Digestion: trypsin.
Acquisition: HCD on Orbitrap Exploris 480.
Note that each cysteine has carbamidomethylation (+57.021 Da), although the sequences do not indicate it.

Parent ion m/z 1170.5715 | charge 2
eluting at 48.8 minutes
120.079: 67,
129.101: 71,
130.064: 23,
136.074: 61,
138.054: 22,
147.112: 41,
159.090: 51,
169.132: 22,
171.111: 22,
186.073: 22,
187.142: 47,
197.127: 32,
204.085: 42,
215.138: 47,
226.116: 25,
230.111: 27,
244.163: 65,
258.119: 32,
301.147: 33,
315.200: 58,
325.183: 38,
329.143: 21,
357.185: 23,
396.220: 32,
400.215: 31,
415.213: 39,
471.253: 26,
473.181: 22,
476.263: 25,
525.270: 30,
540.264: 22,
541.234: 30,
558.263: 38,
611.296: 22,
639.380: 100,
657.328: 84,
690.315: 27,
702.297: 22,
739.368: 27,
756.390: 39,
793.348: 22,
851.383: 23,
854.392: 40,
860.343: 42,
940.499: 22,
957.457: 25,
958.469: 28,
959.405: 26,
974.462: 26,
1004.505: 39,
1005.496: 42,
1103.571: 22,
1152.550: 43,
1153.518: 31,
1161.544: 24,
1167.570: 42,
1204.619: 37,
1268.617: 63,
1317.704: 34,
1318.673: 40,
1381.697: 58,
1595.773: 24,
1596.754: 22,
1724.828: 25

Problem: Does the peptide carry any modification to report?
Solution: Yes, the peptide is modified: oxidation on M13.

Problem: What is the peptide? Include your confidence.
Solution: WATQEEDVLTYAM(ox)FPQVAPK, 0.99

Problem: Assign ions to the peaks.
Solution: 120.079 is imm(F), 129.101 is y1-H2O, 136.074 is imm(Y), 147.112 is y1, 159.090 is imm(W), 244.163 is y2, 258.119 is b2, 301.147 is ATQ internal, 315.200 is y3, 325.183 is PQV internal, 396.220 is PQVA internal, 473.181 is EEDV internal, 639.380 is y6, 854.392 is y15-NH3²⁺, 860.343 is b7, 959.405 is b8, 1004.505 is y9, 1103.571 is y10-CH4SO, 1161.544 is parent-H2O²⁺, 1167.570 is y10, 1204.619 is y11-CH4SO, 1268.617 is y11, 1317.704 is y12-CH4SO, 1381.697 is y12, 1595.773 is y14, 1724.828 is y15

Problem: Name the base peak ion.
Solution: Peak at m/z 639.380, assigned y6: the last 6 residues (PQVAPK), charge 1+.

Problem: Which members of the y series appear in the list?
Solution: y1, y2, y3, y6, y9, y10, y11, y12, y14 and y15.